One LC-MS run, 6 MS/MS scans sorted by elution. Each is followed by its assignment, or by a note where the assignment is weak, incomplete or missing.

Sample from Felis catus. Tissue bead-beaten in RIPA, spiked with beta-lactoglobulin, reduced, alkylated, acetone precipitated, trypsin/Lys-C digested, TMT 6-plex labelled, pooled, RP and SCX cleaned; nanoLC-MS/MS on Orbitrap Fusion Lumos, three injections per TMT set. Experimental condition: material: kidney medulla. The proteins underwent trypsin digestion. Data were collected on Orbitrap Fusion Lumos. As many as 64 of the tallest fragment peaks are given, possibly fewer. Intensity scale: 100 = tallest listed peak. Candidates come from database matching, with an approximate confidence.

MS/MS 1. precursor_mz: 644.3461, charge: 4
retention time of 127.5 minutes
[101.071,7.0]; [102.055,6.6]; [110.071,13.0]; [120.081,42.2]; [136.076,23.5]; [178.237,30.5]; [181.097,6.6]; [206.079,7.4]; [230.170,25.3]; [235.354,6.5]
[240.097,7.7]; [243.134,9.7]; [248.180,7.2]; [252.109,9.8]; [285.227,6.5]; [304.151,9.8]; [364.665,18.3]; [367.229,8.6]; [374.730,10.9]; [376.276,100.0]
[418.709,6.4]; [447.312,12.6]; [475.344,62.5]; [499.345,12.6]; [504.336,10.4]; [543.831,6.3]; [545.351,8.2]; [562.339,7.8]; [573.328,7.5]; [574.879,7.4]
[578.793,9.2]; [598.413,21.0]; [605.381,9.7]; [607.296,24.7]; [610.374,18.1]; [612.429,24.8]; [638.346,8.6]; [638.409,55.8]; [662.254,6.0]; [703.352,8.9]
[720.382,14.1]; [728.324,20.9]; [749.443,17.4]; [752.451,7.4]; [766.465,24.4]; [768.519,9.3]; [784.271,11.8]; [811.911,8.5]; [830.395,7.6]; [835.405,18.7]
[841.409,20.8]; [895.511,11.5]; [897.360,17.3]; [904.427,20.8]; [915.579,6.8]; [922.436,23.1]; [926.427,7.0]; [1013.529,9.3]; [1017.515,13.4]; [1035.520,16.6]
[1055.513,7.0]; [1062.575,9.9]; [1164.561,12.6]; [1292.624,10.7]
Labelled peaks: {"376.276": "y1 +K(+229.16)", "447.312": "y2 +A", "562.339": "y3 +N(+0.98)", "1013.529": "y7", "830.395": "y12++", "499.345": "b3 +(+229.16)-GLV", "598.413": "b4 +V", "768.519": "b6 +LG", "915.579": "b7 +F", "1055.513": "b17-H2O++", "101.071": "Q immonium", "102.055": "E immonium", "110.071": "H immonium", "120.081": "F immonium", "230.170": "cleaved tag"}
Putative peptide: (+229.16)-GLVVLGFPC(+57.02)NQFGHQEN(+0.98)AK(+229.16)
Confidence: 0.80
Other candidates: none of these (0.20)

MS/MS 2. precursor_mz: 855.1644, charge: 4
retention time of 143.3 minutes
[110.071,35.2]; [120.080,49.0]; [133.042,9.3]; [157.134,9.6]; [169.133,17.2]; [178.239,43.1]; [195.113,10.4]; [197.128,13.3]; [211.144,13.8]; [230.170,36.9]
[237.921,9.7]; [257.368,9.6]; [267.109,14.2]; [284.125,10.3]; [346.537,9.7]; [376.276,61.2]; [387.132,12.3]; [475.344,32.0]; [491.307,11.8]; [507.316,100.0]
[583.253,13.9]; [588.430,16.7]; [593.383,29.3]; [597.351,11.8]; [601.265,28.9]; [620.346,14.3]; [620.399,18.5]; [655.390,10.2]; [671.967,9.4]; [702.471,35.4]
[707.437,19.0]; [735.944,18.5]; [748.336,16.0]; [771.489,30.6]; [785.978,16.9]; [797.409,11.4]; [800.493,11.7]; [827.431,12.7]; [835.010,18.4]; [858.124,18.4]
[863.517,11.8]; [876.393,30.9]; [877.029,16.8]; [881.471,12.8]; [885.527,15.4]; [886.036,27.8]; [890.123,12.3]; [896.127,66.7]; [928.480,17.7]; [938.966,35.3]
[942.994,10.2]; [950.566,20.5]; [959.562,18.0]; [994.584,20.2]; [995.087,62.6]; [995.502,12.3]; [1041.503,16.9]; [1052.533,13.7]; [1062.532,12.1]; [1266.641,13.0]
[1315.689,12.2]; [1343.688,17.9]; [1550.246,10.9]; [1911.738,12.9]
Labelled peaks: {"376.276": "y1 +K(+229.16)", "507.316": "y2 +M", "620.399": "y3 +I", "707.437": "y4 +S", "1315.689": "y9", "387.132": "b3 +C(+57.02)PE", "601.265": "b5 +TL", "748.336": "b6 +F", "876.393": "b7 +Q", "583.253": "b5-H2O", "133.042": "a1", "110.071": "H immonium", "120.080": "F immonium", "230.170": "cleaved tag"}
Putative peptide: C(+57.02)PETLFQPSFIGMESAGIHETTYNSIMK(+229.16)
Confidence: 0.90

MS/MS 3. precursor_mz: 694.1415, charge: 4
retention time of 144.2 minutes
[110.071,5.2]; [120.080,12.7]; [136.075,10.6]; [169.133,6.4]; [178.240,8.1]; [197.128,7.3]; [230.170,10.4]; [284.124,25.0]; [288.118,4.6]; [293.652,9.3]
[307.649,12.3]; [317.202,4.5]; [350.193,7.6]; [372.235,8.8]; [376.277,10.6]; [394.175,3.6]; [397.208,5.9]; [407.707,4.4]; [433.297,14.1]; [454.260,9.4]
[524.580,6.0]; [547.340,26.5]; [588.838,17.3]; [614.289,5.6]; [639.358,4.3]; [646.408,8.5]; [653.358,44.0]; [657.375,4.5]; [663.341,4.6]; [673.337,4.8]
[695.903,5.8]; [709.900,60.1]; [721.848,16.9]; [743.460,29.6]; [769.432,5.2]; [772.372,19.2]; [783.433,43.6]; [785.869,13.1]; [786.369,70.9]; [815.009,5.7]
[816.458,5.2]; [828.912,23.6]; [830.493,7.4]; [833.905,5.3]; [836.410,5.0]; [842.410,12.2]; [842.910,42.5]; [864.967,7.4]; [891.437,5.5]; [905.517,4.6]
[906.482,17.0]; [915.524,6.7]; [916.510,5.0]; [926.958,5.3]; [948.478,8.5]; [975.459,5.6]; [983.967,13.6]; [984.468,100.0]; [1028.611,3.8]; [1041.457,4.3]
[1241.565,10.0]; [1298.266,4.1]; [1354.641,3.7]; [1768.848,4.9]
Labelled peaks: {"376.277": "y1 +K(+229.16)", "433.297": "y2 +G", "547.340": "y3 +N", "646.408": "y4 +V", "743.460": "y5 +P", "372.235": "y5++", "830.493": "y6 +S", "588.838": "b6++", "653.358": "b7++ +E", "709.900": "b8++ +L", "783.433": "b9++ +F", "864.967": "b10++ +Y", "906.482": "b11-H2O++", "317.202": "a1", "120.080": "F immonium", "136.075": "Y immonium", "230.170": "cleaved tag"}
Putative peptide: (+229.16)-DK(+229.16)PVYDELFYTLSPVNGK(+229.16) selected as M+1
Confidence: 0.99

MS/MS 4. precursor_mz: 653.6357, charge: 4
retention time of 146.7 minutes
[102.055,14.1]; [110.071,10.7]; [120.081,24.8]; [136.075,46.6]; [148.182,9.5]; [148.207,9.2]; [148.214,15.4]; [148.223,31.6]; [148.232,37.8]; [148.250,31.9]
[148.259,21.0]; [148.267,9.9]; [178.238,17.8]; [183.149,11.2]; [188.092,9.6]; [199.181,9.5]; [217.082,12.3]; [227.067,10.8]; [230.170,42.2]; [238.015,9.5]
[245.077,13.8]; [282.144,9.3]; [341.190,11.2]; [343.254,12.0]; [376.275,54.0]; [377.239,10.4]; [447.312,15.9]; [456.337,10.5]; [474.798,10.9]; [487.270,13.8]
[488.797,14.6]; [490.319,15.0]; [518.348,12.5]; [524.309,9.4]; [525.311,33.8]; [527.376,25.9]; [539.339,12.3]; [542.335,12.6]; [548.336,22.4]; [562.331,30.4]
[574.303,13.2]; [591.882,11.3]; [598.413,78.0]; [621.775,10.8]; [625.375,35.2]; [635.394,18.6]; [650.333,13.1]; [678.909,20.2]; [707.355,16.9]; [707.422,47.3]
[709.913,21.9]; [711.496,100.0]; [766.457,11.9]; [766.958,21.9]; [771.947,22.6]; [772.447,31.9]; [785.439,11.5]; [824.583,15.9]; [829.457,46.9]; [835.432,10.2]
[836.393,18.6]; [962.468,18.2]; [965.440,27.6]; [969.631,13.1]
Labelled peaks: {"376.275": "y1 +K(+229.16)", "447.312": "y2 +A", "518.348": "y3 +A", "969.631": "y7", "591.882": "y9++ +GR", "635.394": "y10++ +S", "678.909": "y11++ +S", "707.422": "y12++ +G", "771.947": "y13++ +E", "829.457": "y14++ +D", "343.254": "b1 +(+229.16)-L", "456.337": "b2 +L", "527.376": "b3 +A", "598.413": "b4 +A", "711.496": "b5 +L", "824.583": "b6 +L", "102.055": "E immonium", "230.170": "cleaved tag", "772.447": "y13++ isotope"}
Putative peptide: (+229.16)-LLAALLEDEGSSGRPLLQAAK(+229.16) selected as M+1
Confidence: 0.99

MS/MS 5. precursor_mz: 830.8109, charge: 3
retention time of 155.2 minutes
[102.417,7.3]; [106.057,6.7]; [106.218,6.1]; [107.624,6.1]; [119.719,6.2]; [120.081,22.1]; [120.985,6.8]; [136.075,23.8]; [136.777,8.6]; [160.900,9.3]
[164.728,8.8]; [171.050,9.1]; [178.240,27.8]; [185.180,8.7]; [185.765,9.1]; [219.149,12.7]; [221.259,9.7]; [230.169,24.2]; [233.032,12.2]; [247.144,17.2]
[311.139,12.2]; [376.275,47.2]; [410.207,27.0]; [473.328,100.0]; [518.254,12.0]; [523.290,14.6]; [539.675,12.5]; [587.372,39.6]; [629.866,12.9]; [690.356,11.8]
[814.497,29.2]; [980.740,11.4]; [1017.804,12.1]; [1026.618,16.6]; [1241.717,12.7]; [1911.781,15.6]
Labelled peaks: {"376.275": "y1 +K(+229.16)", "473.328": "y2 +P", "587.372": "y3 +N", "814.497": "y6 +GGL", "247.144": "b2 +VF", "410.207": "b3 +Y", "523.290": "b4 +L", "219.149": "a2", "311.139": "int(FY)", "120.081": "F immonium", "136.075": "Y immonium", "230.169": "cleaved tag"}
Putative peptide: VFYLLGVDTLVVTNAAGGLNPK(+229.16)
Confidence: 0.90

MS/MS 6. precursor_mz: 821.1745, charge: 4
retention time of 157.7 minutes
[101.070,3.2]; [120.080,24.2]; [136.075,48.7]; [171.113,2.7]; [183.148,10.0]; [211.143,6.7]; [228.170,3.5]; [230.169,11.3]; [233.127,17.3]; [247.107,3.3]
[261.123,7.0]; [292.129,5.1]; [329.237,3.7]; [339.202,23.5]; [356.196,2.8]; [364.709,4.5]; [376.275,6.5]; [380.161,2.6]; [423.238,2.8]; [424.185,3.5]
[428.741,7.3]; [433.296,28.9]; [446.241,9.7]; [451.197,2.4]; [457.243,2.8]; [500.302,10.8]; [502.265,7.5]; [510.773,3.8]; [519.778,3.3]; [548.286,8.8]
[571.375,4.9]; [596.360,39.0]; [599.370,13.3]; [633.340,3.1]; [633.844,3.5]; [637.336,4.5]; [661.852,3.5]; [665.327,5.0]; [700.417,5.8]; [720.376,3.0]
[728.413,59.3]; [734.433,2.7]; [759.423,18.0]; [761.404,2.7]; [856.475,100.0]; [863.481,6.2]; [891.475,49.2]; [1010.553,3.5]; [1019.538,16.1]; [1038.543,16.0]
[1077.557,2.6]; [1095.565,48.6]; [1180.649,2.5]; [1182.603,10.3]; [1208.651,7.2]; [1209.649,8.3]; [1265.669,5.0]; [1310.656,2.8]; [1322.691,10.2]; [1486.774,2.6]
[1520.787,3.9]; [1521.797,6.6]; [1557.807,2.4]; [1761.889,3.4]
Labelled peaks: {"376.275": "y1 +K(+229.16)", "433.296": "y2 +G", "596.360": "y3 +Y", "759.423": "y4 +Y", "856.475": "y5 +P", "428.741": "y5++", "1019.538": "y6 +Y", "1182.603": "y7 +Y", "1310.656": "y8 +Q", "1520.787": "y10 +PL", "329.237": "b1 +(+229.16)-V", "500.302": "b3 +GN", "599.370": "b4 +V", "728.413": "b5 +E", "891.475": "b6 +Y", "1038.543": "b7 +F", "1095.565": "b8 +G", "1208.651": "b9 +L", "1265.669": "b10 +G", "1322.691": "b11 +G", "1077.557": "b8-H2O", "571.375": "a4", "700.417": "a5", "863.481": "a6", "1010.553": "a7", "1180.649": "a9", "171.113": "int(GL)", "183.148": "int(PL-CO)", "211.143": "int(PL)", "233.127": "int(YP-CO)", "261.123": "int(YP)", "292.129": "int(QY)", "339.202": "int(PLQ)", "424.185": "int(YYP)", "502.265": "int(PLQY)", "665.327": "int(PLQYY)", "101.070": "Q immonium", "120.080": "F immonium", "136.075": "Y immonium", "230.169": "cleaved tag", "1209.649": "b9 isotope", "1521.797": "y10 isotope"}
Putative peptide: (+229.16)-VGNVEYFGLGGYAGFPLQYYPYYGK(+229.16) selected as M+1
Confidence: 0.99